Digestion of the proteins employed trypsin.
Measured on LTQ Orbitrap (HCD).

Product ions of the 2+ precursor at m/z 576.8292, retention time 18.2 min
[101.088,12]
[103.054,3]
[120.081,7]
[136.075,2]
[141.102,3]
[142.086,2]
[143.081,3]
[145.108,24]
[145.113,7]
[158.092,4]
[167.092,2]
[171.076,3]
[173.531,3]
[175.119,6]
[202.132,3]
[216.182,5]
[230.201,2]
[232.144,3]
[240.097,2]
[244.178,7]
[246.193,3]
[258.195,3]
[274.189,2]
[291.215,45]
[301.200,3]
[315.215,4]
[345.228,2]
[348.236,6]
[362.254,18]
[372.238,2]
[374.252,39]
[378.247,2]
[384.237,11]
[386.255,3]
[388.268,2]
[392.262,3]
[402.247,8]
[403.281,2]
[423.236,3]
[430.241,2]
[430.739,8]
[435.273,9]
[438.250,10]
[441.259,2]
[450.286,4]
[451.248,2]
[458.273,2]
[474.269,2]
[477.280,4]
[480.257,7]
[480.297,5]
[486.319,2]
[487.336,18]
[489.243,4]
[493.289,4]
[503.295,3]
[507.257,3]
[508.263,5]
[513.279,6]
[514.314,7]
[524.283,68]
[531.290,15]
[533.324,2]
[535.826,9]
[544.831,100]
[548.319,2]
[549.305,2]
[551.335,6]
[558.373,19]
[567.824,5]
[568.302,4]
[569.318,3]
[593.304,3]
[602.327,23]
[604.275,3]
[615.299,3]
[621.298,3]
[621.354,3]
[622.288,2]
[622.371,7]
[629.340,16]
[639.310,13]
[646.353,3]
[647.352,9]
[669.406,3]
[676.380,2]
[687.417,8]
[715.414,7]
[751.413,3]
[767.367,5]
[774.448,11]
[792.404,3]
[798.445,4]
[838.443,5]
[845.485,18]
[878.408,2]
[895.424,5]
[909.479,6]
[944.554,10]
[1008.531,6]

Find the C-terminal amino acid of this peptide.
It is lysine (K).

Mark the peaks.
[(291.215, "y1"), (438.250, "y2"), (551.335, "y3"), (622.371, "y4"), (751.413, "y5"), (838.443, "y6"), (909.479, "y7"), (244.178, "b1"), (315.215, "b2"), (402.247, "b3"), (531.290, "b4"), (602.327, "b5"), (715.414, "b6"), (274.189, "y1-NH3"), (487.336, "y3-CH4SO"), (533.324, "y3-H2O"), (558.373, "y4-CH4SO"), (774.448, "y6-CH4SO"), (845.485, "y7-CH4SO"), (384.237, "b3-H2O"), (513.279, "b4-H2O"), (798.445, "b7-CH4SO"), (216.182, "a1"), (374.252, "a3"), (503.295, "a4"), (687.417, "a6"), (544.831, "parent-CH4SO++"), (567.824, "parent-H2O++"), (145.108, "whole tag")]

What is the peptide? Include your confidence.
- (itraq4)-VASEALM(ox)K(itraq4) | 99%

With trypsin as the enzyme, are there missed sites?
Zero missed sites.

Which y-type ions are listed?
y1, y2, y3, y4, y5, y6 and y7.

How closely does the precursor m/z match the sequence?
Calc. m/z 576.8305, error -2.2 ppm.